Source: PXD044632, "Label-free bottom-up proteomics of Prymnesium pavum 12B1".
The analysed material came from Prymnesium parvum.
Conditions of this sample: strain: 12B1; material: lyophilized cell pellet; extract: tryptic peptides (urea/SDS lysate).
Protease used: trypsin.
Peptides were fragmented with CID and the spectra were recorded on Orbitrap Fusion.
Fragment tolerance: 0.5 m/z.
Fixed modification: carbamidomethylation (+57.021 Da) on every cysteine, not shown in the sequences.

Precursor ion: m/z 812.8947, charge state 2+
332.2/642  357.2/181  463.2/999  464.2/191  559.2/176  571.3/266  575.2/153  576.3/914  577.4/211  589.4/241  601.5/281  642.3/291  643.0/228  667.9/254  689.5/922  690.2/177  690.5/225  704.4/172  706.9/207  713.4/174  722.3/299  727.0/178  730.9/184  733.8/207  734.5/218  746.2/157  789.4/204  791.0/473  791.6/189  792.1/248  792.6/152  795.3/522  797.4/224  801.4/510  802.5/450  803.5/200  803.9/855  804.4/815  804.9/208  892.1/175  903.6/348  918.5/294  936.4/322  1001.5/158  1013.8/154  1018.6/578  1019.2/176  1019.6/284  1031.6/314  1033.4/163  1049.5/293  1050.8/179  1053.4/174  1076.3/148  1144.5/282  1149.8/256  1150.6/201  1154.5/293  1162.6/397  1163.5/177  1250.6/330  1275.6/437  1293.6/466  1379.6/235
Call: SASETMDTLLLMGQK
Confidence: firm, 99%
Modifications: none
Calculated mass: 1623.7848 Da
Matched intensity: 52%
Bonds covered: 11 of 14
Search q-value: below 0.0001
Protein's organism: Prymnesium parvum
Neutral mass: 1623.775 Da
Residues whose order the peaks leave open: S1-A2, G13-K15
Explained peaks: y3 at 332.2, b4-H2O at 357.2, y4 at 463.2, y4 M+1 at 464.2, y10^2 at 575.2, y5 at 576.3, y5 M+1 at 577.4, y6 at 689.5, b7 at 722.3, y13^2 at 733.8, y7 at 802.5, y7 M+1 at 803.5, p-H2O^2 at 803.9, y8 at 903.6, b9-H2O at 918.5, b9 at 936.4, y9 at 1018.6, b10 at 1049.5, b11-H2O at 1144.5, b11 at 1162.6, b11 M+1 at 1163.5, y11 at 1250.6, b12-H2O at 1275.6, b12 at 1293.6, y12 at 1379.6